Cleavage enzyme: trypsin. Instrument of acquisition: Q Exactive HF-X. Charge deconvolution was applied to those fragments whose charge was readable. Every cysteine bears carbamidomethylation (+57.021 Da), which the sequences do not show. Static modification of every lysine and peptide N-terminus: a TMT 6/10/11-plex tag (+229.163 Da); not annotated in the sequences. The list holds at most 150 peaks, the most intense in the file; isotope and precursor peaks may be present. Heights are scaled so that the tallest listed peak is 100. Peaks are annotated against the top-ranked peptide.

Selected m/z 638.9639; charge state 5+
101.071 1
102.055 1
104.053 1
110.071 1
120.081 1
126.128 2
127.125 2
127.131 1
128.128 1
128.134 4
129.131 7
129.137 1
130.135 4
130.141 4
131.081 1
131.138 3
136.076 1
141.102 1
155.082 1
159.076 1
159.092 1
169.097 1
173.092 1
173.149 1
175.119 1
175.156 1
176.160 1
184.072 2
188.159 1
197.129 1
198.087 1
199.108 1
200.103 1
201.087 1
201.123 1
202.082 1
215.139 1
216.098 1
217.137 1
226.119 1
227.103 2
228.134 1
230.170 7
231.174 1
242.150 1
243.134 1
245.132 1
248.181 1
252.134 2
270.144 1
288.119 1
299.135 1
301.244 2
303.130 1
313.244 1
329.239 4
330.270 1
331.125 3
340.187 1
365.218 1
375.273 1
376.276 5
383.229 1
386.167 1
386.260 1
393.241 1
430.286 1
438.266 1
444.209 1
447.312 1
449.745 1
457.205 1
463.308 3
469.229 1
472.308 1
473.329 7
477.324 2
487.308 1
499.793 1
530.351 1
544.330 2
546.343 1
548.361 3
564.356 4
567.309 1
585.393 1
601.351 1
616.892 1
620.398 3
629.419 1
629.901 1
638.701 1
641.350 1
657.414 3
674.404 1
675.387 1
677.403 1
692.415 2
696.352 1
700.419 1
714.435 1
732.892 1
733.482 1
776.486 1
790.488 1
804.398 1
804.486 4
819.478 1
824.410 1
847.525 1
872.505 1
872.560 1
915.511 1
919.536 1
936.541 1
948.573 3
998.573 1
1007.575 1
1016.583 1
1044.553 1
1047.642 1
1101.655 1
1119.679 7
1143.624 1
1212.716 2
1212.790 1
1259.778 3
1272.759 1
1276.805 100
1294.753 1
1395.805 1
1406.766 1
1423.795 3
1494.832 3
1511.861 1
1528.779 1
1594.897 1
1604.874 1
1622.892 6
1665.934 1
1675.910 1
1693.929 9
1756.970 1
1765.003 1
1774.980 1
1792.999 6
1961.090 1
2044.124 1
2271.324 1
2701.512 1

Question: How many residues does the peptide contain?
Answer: 23 amino acid residues.

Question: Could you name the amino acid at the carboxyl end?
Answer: That is lysine (K).

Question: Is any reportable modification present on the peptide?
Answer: No reportable modification.

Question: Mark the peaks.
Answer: 101.071 = immonium Q; 102.055 = immonium E; 110.071 = immonium H; 126.128 = reporter; 127.125 = reporter; 127.131 = reporter; 128.128 = reporter; 128.134 = reporter; 129.131 = reporter; 129.137 = reporter; 130.135 = reporter; 130.141 = reporter; 131.138 = reporter; 230.170 = tag ion; 231.174 = tag ion isotope; 252.134 = internal PAT-H2O; 270.144 = internal PAT; 340.187 = internal LPE; 376.276 = y1+; 383.229 = internal PATL; 438.266 = b2+; 469.229 = internal PELE; 477.324 = y2+; 499.793 = y7-H2O++; 530.351 = y3-H2O+; 548.361 = y3+; 567.309 = b3+; 677.403 = y4+; 696.352 = b4+; 790.488 = y5+; 824.410 = b5+; 919.536 = y6+; 998.573 = y7-H2O+; 1016.583 = y7+; 1294.753 = b7+; 1395.805 = a8+; 1406.766 = b8-NH3+; 1423.795 = b8+; 1494.832 = b9+; 1594.897 = a10+; 1604.874 = b10-H2O+; 1622.892 = b10+; 1665.934 = a11+; 1675.910 = b11-H2O+; 1693.929 = b11+; 1765.003 = a12+; 1774.980 = b12-H2O+; 1792.999 = b12+; 1961.090 = b14+; 2044.124 = b15-H2O+

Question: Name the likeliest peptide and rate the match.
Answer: {"AHEEQLKEAQAVPATLPELEATK": 0.99}